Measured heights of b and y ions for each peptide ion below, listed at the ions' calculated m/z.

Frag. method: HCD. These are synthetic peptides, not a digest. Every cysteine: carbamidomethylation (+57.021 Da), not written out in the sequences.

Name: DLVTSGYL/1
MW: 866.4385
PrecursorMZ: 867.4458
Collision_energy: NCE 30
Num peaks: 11
132.1019 2 y1
229.1183 100 b2
295.1652 27 y2
328.1867 60 b3
352.1867 10 y3
429.2344 32 b4
439.2187 6 y4
516.2664 4 b5
540.2664 9 y5
573.2878 8 b6
736.3512 6 b7

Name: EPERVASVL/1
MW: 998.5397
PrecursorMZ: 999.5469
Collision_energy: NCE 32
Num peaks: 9
227.1026 1 b2
512.2463 10 b4
611.3148 3 b5
644.4090 21 y6
682.3519 3 b6
769.3839 5 b7
773.4516 5 y7
868.4523 17 b8
870.5043 100 y8

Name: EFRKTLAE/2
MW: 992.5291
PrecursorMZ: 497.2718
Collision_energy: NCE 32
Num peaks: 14
148.0604 89 y1
219.0975 100 y2
331.6847 11 b5^2+
332.1816 4 y3
359.2163 3 y6^2+
388.2267 11 b6^2+
423.7452 27 b7^2+
432.7505 65 y7^2+
561.3143 23 b4
662.3621 26 b5
717.4254 21 y6
775.4461 54 b6
846.4832 29 b7
864.4938 11 y7

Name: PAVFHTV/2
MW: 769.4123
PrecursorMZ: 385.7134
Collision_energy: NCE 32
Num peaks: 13
110.0706 100 immonium H
118.0863 15 y1
169.0972 54 b2
219.1339 23 y2
268.1656 37 b3
276.6501 31 b5^2+
327.1739 10 b6^2+
356.1928 40 y3
415.2340 17 b4
503.2613 15 y4
552.2929 9 b5
602.3297 10 y5
673.3668 20 y6

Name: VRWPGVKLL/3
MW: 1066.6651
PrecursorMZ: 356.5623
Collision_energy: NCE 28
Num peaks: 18
132.1019 19 y1
221.6317 15 b3^2+
236.6783 1 y4^2+
245.1860 15 y2
256.1768 76 b2
298.6688 2 b5^2+
313.7154 30 y6^2+
373.2809 48 y3
412.2505 60 b7^2+
442.2561 100 b3
468.7925 16 b8^2+
472.3493 14 y4
484.8056 13 y8^2+
529.3708 31 y5
596.3303 48 b5
626.4236 16 y6
695.3987 18 b6
823.4937 5 b7

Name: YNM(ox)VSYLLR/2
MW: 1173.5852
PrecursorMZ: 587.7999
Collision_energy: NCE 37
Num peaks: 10
175.1190 32 y1
278.1135 29 b2
288.2030 12 y2
401.2871 14 y3
425.1489 13 b3
564.3504 30 y4
651.3824 100 y5
750.4509 56 y6
897.4863 8 y7
1011.5292 2 y8